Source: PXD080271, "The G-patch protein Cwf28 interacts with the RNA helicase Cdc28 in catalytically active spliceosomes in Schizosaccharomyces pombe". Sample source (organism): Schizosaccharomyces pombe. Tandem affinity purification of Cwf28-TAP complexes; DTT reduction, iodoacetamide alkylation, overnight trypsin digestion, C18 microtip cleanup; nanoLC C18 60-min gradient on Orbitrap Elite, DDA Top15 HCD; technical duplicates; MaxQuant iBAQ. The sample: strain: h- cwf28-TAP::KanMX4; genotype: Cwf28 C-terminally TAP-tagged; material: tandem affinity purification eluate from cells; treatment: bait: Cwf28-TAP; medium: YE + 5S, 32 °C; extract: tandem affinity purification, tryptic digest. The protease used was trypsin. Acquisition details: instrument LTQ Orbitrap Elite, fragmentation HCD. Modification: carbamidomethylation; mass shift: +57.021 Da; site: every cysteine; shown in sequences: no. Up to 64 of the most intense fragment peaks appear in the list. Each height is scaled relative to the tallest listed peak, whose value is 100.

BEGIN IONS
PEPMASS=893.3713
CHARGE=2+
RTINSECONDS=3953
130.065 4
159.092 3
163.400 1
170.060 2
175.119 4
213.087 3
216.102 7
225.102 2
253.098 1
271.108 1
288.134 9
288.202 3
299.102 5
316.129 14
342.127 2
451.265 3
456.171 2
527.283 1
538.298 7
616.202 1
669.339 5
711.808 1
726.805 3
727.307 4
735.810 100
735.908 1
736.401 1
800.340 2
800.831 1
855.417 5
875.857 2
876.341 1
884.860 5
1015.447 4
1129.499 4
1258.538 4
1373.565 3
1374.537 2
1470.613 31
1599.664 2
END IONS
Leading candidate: WEPDENCWMSYIR [99%]
Modified residues: only the fixed ones
Monoisotopic mass: 1784.7287 Da
Precursor mass error: -0.4 ppm
Explained intensity: 86%
Cleavages seen: 12 of 12
Organism: Schizosaccharomyces pombe
Stretches of unproven order: none
Interpreted peaks:
159.092	imm. W
175.119	y1
213.087	int PD
288.134	a2
288.202	y2
316.129	b2
342.127	int EPD
451.265	y3
456.171	int PDEN
538.298	y4
616.202	int PDENC
669.339	y5
726.805	y11-H2O++
727.307	y11-H2O++ 13C
735.810	y11++
855.417	y6
884.860	precursor-NH3++
1015.447	y7
1129.499	y8
1258.538	y9
1373.565	y10
1470.613	y11
1599.664	y12